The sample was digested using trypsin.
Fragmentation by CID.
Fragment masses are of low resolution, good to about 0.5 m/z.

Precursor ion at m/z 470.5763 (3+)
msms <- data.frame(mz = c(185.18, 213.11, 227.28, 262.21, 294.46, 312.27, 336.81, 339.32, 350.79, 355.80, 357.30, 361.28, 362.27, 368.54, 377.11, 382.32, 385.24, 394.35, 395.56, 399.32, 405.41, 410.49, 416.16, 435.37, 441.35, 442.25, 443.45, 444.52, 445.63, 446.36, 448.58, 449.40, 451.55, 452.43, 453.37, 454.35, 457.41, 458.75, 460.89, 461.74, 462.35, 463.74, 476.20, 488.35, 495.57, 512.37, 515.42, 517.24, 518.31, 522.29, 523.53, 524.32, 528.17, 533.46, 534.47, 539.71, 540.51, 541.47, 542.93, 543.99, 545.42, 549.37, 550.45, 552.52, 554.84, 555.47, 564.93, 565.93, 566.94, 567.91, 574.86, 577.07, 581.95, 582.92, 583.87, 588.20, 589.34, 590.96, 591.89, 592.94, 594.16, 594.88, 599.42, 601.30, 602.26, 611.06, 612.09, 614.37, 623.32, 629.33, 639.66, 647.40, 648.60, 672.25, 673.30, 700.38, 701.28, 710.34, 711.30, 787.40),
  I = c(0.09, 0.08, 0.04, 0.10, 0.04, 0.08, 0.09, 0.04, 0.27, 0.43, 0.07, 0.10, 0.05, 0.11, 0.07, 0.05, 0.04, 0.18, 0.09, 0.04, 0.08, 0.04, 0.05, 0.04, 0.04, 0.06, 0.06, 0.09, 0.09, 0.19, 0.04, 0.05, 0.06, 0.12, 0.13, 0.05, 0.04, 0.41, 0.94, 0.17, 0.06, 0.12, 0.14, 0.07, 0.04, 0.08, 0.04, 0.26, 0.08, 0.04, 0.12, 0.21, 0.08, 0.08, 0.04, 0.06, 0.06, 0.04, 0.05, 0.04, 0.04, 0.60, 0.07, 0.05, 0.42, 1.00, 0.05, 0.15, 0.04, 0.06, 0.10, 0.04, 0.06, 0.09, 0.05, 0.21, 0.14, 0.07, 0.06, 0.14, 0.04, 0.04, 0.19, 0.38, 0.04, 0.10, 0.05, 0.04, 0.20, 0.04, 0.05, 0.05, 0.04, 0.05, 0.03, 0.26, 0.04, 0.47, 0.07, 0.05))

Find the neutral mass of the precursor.
(m/z − 1.00728) × 3 = 1408.707 Da.

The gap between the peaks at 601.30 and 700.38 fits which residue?
Measured gap 99.08 versus residue mass 99.07: a match to valine (V).

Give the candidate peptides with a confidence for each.
KETELVSFVDDK [99%]

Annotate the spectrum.
262.21: y2 | 312.27: y5++ | 350.79: b6++ | 355.80: y6++ | 377.11: y3 | 394.35: b7++ | 405.41: y7++ | 458.75: b8-H2O++ | 476.20: y4 | 517.24: b9++ or y9-H2O++ | 565.93: b10-H2O++ | 574.86: b10++ | 601.30: b5 | 602.26: b5 isotope | 623.32: y5 | 700.38: b6 | 701.28: b6 isotope | 710.34: y6 | 711.30: y6 isotope | 787.40: b7

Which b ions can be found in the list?
b5, b6, b7 and b10.

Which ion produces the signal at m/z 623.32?
You are looking at y5 at m/z 623.32, which corresponds to the last 5 residues (FVDDK), charge 1+.

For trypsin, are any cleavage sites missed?
No cut occurred after K1, so the count is 1.